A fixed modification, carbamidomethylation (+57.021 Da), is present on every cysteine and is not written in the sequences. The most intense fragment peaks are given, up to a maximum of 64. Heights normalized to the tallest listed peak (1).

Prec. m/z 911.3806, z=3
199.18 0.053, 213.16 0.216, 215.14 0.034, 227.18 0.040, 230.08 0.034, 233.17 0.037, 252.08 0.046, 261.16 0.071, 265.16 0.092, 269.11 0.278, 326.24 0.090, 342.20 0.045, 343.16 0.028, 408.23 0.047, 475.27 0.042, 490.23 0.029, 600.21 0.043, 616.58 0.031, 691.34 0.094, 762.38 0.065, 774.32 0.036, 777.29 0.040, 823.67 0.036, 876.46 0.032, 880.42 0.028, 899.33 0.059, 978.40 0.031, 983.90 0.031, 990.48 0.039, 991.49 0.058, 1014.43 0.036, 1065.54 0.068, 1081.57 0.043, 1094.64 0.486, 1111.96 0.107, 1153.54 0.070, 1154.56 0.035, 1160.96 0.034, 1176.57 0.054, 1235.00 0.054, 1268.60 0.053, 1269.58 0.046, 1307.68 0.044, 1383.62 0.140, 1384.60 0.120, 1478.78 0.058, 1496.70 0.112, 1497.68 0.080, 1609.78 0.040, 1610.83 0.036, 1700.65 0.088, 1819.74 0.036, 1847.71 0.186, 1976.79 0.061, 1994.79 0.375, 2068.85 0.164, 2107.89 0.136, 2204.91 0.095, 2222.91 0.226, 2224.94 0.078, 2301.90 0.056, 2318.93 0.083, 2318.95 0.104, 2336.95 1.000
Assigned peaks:
| m/z | ion |
|---|---|
| 230.08 | internal DN |
| 233.17 | internal FL-CO |
| 261.16 | internal FL |
| 265.16 | y2 |
| 269.11 | b2 |
| 343.16 | internal LDN |
| 408.23 | internal FFL |
| 490.23 | internal FLDN |
| 600.21 | b5 |
| 777.29 | b13 2+ |
| 899.33 | b8 |
| 1111.96 | b18 2+ |
| 1700.65 | b14 |
| 1819.74 | a15 |
| 1847.71 | b15 |
| 1976.79 | b16-H2O |
| 1994.79 | b16 |
| 2107.89 | b17 |
| 2204.91 | b18-H2O |
| 2222.91 | b18 |
| 2318.93 | b19-H2O |
| 2336.95 | b19 |
Top hit: MHSEDSPDHHDHQFFFLDNMVF 99%
Formula: C122H162N32O37S2; Intensity explained: 51%; Bonds covered: 11 of 21; Protein match: Hemopexin (hpx, Q6PHG2); Location: 108-129; Neutral mass: 2731.120 Da

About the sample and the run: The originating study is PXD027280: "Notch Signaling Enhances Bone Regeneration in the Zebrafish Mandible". Origin (species): Danio rerio. Homogenized mandible tissue protein (200 µg) digested by FASP with LysC and trypsin, C18 desalted; nanoUPLC 180 min reversed-phase gradient on Q Exactive HF, positive ESI, Top15 data-dependent HCD. Digestion: trypsin. Data acquired on Q Exactive HF. The peak lists were processed by MaxQuant, which moves fragments of known charge to their 1+ m/z.